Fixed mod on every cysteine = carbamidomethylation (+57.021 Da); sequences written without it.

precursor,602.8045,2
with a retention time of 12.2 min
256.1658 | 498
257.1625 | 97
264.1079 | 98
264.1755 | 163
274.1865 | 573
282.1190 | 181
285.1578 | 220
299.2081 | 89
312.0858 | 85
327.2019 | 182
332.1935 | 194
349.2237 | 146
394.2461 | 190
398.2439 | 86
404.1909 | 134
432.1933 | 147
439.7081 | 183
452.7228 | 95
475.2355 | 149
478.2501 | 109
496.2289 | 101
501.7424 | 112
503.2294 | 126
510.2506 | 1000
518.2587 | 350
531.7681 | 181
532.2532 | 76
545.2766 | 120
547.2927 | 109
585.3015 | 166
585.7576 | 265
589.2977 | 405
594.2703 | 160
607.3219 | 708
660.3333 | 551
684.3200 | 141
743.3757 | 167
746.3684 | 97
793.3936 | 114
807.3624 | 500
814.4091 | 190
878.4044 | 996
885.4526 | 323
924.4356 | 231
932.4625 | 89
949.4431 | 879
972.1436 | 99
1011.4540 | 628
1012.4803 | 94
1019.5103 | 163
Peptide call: AAIAAM(ox)AAGEQGK
Posterior probability: 99%
Modified residues: oxidation on M6; Elemental formula: C49H85N15O18S; Theoretical neutral mass: 1203.5918 Da; Mass error: +2.2 ppm; Matched intensity: 45%; Bond coverage: 8 of 12; Observed mass: 1203.594 Da; Order not fixed by the main ion series: G9-E10, Q11-K13
Marked peaks:
256.1658 | 498 b3
257.1625 | 97 unknown
264.1079 | 98 unknown
264.1755 | 163 unknown
274.1865 | 573 unknown
282.1190 | 181 unknown
285.1578 | 220 unknown
299.2081 | 89 a4
312.0858 | 85 unknown
327.2019 | 182 b4
332.1935 | 194 y3
349.2237 | 146 unknown
394.2461 | 190 unknown
398.2439 | 86 b5
404.1909 | 134 y8²⁺
432.1933 | 147 unknown
439.7081 | 183 y9²⁺
452.7228 | 95 unknown
475.2355 | 149 unknown
478.2501 | 109 unknown
496.2289 | 101 unknown
501.7424 | 112 unknown
503.2294 | 126 unknown
510.2506 | 1000 unknown
518.2587 | 350 y5
531.7681 | 181 y11²⁺
532.2532 | 76 unknown
545.2766 | 120 b6
547.2927 | 109 unknown
585.3015 | 166 unknown
585.7576 | 265 unknown
589.2977 | 405 y6
594.2703 | 160 unknown
607.3219 | 708 unknown
660.3333 | 551 y7
684.3200 | 141 unknown
743.3757 | 167 y8-CH4SO
746.3684 | 97 unknown
793.3936 | 114 unknown
807.3624 | 500 y8
814.4091 | 190 y9-CH4SO
878.4044 | 996 y9
885.4526 | 323 unknown
924.4356 | 231 unknown
932.4625 | 89 unknown
949.4431 | 879 y10
972.1436 | 99 unknown
1011.4540 | 628 unknown
1012.4803 | 94 unknown
1019.5103 | 163 unknown

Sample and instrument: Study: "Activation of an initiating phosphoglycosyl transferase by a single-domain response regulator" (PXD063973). The sample under study is from Myxococcus xanthus DK 1622. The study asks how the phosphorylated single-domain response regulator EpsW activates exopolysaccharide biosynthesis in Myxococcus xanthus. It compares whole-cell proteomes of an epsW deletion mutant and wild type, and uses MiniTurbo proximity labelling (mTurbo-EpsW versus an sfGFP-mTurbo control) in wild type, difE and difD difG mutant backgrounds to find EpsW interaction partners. Sample conditions: strain: DK1622 background; material: cells. The sample was digested using trypsin. Acquisition: HCD on Orbitrap Exploris 480.